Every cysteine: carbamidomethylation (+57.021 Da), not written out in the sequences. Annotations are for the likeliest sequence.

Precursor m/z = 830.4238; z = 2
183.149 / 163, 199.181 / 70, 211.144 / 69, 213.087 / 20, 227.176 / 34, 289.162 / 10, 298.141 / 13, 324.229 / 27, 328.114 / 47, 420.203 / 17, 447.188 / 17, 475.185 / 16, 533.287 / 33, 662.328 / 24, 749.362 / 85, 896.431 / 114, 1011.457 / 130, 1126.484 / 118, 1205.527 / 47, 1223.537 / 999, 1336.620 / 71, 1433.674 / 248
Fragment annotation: 183.149 is IP-CO internal, 199.181 is a2, 211.144 is IP internal, 213.087 is PD internal, 227.176 is b2, 289.162 is y2, 324.229 is b3, 328.114 is PDD internal, 420.203 is y3, 475.185 is PDDF internal, 533.287 is y4, 662.328 is y5, 749.362 is y6, 896.431 is y7, 1011.457 is y8, 1126.484 is y9, 1205.527 is y10-H2O, 1223.537 is y10, 1336.620 is y11, 1433.674 is y12
Putative peptide: LIPLPDDFSELMNR (almost certain)
Chemical formula: C74H118N18O23S; Intensity explained: 99%; Bond coverage: 11 of 13; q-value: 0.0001; Protein match: E3 ubiquitin-protein ligase (LOC113500132, A0A7E5W7Z3); Protein positions: 1623-1636; Order not shown by the fragments: N13-R14

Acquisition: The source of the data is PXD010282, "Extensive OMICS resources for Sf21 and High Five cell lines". The study covers Spodoptera frugiperda and Trichoplusia ni. Sample conditions: strain: High Five; material: cells; extract: tryptic peptides, high pH reversed-phase prefractionated; method: MaxQuant Andromeda peak list, HCD FTMS. Enzyme used for proteolysis: trypsin. Fragment m/z values are singly charged equivalents where a charge could be assigned, and as recorded otherwise.